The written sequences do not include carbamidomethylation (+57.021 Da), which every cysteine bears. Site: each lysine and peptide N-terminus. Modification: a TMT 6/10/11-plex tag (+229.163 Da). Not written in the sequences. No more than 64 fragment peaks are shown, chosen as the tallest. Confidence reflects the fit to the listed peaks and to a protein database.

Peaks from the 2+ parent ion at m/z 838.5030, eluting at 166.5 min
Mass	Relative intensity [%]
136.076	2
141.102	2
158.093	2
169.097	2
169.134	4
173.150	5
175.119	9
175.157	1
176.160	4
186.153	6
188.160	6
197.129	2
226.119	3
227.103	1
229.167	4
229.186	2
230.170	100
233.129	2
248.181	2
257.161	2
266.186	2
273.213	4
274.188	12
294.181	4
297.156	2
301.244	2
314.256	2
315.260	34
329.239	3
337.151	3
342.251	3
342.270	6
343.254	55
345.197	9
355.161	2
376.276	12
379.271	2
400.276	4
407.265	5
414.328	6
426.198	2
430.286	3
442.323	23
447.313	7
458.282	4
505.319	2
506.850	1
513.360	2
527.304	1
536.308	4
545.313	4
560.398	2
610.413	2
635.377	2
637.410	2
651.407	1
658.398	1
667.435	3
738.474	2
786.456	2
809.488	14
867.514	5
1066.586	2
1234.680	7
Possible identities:
1) IVPAGAEPPVIEVR (almost certain)
Modifications: only the fixed ones | Precursor error: +2.6 ppm | Explained intensity: 73% | Backbone bonds with an ion: 8 of 13 | Order taken from the database: P3-A4, P8-E12
Fragment matches:
mz,ion
175.119,y1 +R
274.188,y2 +V
809.488,y7
1066.586,y10 +GAE
1234.680,y12 +PA
343.254,b1 +I
442.323,b2 +V
610.413,b4 +PA
667.435,b5 +G
738.474,b6 +A
867.514,b7 +E
158.093,y1-NH3
257.161,y2-NH3
315.260,a1
414.328,a2
141.102,int(PA-CO)
169.097,int(PA)
169.134,int(VP-CO)
197.129,int(VP)
226.119,int(PAG)
227.103,int(EP)
294.181,int(PPV)
297.156,int(PAGA)
355.161,int(GAEP)
407.265,int(PPVI)
426.198,int(PAGAE)
536.308,int(PPVIE)
635.377,int(PPVIEV)
230.170,intact tag
Likely interfering peptide: DLSLQQSLIAK (2+), giving y1 376.276, y2 447.313, b2 458.282, b3 545.313, y3 560.398, b4 658.398, b5 786.456

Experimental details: The material is from Emiliania huxleyi. enzyme=trypsin. Instrument used: Q Exactive HF. Fragmentation used: HCD.